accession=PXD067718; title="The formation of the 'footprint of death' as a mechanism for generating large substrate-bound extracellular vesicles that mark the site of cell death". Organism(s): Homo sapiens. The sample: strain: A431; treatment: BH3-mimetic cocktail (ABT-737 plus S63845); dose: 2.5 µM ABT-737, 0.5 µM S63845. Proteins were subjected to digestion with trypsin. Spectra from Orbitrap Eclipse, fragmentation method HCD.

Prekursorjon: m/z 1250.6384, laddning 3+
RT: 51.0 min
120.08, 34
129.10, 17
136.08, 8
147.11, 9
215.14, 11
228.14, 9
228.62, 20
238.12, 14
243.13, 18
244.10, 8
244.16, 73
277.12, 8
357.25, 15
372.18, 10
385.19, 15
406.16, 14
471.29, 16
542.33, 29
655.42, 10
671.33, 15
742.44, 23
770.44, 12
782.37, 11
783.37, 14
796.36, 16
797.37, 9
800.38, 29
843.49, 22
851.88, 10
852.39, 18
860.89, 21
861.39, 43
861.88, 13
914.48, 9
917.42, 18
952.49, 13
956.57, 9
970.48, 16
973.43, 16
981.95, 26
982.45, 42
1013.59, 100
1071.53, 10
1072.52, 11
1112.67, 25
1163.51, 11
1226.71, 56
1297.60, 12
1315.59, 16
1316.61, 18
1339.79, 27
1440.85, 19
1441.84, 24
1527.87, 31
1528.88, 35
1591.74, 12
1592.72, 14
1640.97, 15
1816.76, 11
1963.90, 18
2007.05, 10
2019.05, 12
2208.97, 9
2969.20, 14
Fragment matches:
m/z 120.08: F immonium
m/z 129.10: y1-H2O
m/z 147.11: y1
m/z 215.14: LT internal
m/z 228.14: IN internal
m/z 243.13: LE internal
m/z 244.10: b2
m/z 244.16: y2
m/z 277.12: EF internal
m/z 357.25: y3
m/z 372.18: EEL internal
m/z 406.16: EFE internal
m/z 471.29: y4
m/z 542.33: y5
m/z 655.42: y6
m/z 671.33: b6
m/z 742.44: y7
m/z 782.37: b7-H2O
m/z 796.36: b14^2+
m/z 800.38: b7
m/z 843.49: y8
m/z 851.88: b15-H2O^2+
m/z 852.39: b15-H2O^2+ iso1
m/z 860.89: b15^2+
m/z 917.42: b16^2+
m/z 952.49: b9-H2O
m/z 956.57: y9
m/z 970.48: b9
m/z 973.43: b17-NH3^2+
m/z 981.95: b17^2+
m/z 982.45: b17^2+ iso1
m/z 1013.59: y10
m/z 1071.53: b10
m/z 1112.67: y11
m/z 1226.71: y12
m/z 1297.60: b12-H2O
m/z 1315.59: b12
m/z 1339.79: y13
m/z 1440.85: y14
m/z 1441.84: y14 iso1
m/z 1527.87: y15
m/z 1528.88: y15 iso1
m/z 1591.74: b14
m/z 1640.97: y16
Rank 1: [+42.0106]-SNEGKLEGLTDEFEELEFLSTINVGLTSIANLPK
Confidence in the match: 70%
Neutral mass: 3748.893 Da